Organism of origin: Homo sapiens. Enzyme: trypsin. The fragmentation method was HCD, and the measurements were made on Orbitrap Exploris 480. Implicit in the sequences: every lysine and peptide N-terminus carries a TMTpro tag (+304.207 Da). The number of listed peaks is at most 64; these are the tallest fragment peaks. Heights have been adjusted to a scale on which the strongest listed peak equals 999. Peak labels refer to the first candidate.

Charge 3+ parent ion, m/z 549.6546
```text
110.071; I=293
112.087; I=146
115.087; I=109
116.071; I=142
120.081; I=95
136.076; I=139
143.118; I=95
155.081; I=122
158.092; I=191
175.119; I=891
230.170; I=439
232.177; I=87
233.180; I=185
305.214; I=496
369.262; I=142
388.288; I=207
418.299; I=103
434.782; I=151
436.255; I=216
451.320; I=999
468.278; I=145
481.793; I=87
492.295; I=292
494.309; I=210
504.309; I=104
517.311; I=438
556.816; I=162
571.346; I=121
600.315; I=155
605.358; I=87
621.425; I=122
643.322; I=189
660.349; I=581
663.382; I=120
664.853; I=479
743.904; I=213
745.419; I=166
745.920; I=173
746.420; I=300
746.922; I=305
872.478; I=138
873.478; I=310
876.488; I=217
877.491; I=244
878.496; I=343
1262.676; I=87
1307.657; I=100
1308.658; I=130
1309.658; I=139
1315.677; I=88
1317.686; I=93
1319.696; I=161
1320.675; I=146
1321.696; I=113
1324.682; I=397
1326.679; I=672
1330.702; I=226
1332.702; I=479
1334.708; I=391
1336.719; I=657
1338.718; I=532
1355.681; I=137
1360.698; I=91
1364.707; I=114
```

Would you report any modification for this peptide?
No, none to report.

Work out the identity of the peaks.
- y1+, 175.119
- y6+, 660.349
- whole tag, 305.214
- b3++, 494.309
- y1-NH3+, 158.092
- y6-NH3+, 643.322
- immonium R-NH3, 112.087
- b1+, 468.278
- immonium Y, 136.076
- b5++, 571.346

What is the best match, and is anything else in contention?
YSKPGLSMR
How sure: 0.99
Could also be: nothing close

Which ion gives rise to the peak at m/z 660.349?
Peak m/z 660.349 -> y6+: the last 6 residues (PGLSMR), charge 1+.